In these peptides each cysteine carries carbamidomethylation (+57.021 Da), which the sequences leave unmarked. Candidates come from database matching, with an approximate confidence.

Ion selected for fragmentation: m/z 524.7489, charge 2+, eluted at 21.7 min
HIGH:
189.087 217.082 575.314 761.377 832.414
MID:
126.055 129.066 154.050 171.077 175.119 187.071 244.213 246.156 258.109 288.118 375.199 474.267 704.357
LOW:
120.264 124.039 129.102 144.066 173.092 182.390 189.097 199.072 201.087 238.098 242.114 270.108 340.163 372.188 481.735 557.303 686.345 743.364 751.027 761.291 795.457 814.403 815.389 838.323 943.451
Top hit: SEAGETVEAR [0.99]
Theoretical neutral mass: 1047.4833 Da; Mass error: -0.0 ppm; Matched intensity: 85%; Protein match: MuT/nudix family protein (EHI_097930, C4M491); Position in protein: 185-194; Taxon: Entamoeba histolytica
Interpreted peaks: 175.119 (y1) | 246.156 (y2) | 375.199 (y3) | 474.267 (y4) | 575.314 (y5) | 704.357 (y6) | 761.377 (y7) | 832.414 (y8) | 217.082 (b2) | 288.118 (b3) | 557.303 (y5-H2O) | 686.345 (y6-H2O) | 743.364 (y7-H2O) | 372.188 (y7-H2O++) | 814.403 (y8-H2O) | 815.389 (y8-NH3) | 943.451 (y9-H2O) | 199.072 (b2-H2O) | 270.108 (b3-H2O) | 189.087 (a2) | 129.066 (internal AG) | 173.092 (internal EA-CO) | 187.071 (internal GE) | 201.087 (internal EA) | 258.109 (internal EAG)

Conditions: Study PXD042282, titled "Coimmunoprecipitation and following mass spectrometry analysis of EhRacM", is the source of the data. The sample material stems from Entamoeba histolytica HM-1:IMSS. Experimental condition: strain: HM-1:IMSS; material: trophozoites; genotype: HA-EhRacM overexpression; treatment: DSP crosslinking; medium: BIS medium; extract: anti-HA co-immunoprecipitation eluate. For digestion, trypsin was used. Spectrometer: Orbitrap Fusion Lumos.